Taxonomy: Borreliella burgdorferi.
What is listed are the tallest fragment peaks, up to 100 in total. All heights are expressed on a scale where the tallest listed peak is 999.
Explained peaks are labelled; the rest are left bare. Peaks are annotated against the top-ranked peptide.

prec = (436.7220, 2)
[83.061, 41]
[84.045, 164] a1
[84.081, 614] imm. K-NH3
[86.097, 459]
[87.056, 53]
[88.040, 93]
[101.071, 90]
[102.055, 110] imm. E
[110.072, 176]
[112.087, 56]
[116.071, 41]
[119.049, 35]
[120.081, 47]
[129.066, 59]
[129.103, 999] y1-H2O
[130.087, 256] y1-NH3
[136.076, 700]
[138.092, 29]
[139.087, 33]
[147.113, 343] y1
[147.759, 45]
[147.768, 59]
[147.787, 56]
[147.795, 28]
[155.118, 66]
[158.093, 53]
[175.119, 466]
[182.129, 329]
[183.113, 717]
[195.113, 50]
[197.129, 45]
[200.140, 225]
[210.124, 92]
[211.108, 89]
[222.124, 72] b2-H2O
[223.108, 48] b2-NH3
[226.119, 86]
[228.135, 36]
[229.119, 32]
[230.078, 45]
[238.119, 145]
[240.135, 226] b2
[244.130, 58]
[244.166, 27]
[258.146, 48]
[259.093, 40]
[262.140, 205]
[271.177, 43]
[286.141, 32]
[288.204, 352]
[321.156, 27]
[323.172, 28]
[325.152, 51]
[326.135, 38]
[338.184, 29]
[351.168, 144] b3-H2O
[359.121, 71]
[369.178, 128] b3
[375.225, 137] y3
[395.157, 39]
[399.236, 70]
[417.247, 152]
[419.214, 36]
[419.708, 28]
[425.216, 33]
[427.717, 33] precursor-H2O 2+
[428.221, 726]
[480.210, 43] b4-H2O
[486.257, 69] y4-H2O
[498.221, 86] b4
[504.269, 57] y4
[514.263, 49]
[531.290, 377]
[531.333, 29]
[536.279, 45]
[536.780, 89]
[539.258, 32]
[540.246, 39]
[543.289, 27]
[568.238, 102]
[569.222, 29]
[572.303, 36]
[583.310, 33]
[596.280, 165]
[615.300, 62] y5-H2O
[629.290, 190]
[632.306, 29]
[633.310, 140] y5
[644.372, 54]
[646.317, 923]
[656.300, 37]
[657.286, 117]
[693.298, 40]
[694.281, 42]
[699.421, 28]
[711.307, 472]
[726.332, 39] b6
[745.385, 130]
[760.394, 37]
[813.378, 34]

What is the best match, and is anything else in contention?
[Glu->pyro-Glu]-EKEEEVK
Posterior probability: 95%

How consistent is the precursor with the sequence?
The computed m/z is 436.7216; the error is therefore +0.8 ppm.